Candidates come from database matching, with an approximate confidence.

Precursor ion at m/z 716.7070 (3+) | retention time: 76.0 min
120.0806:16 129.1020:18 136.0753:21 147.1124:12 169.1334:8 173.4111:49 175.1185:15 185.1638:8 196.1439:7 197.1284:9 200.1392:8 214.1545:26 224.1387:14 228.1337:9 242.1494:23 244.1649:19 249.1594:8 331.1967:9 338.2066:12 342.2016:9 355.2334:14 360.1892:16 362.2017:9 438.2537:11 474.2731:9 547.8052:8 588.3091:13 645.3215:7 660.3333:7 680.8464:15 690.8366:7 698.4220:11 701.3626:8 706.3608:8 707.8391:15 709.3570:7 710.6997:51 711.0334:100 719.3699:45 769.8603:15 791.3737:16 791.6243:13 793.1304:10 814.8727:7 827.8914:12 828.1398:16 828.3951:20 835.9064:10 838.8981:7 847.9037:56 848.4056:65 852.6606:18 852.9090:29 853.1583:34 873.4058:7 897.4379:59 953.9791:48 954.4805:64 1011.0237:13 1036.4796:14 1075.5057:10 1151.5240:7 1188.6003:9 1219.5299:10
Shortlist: {"QLIVGVNK(me)MDSTEPPYSQK": "85%"}
Modifications: methylation on K8 | Calculated mass: 2147.0933 Da | Error: +2.8 ppm | Explained intensity: 57% | Bonds covered: 9 of 18 | Residues whose order the peaks leave open: Q1-L2, G5-V6, N7-M9, D10-T12, P14-Y16, S17-Q18
Matched peaks: y1-H2O at 129.1020, imm Y at 136.0753, y1 at 147.1124, a2 at 214.1545, b2-H2O at 224.1387, b2 at 242.1494, b3-NH3 at 338.2066, b3 at 355.2334, y6(2+) at 360.1892, y3 at 362.2017, b10-H2O(2+) at 547.8052, y6-H2O at 701.3626, b13-H2O(2+) at 706.3608, precursor-H2O(3+) at 710.6997, precursor-NH3(3+) at 711.0334, y6 at 719.3699, y13(2+) at 769.8603, y15-H2O(2+) at 838.8981, y15(2+) at 847.9037, y7 at 848.4056, y16(2+) at 897.4379, y17(2+) at 953.9791, y17(2+)+i at 954.4805, y10 at 1151.5240

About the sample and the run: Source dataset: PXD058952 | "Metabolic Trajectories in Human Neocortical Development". Sampled organism(s): Homo sapiens. enzyme=trypsin. Mass spectrometer: Orbitrap Fusion. Fragmentation method: HCD.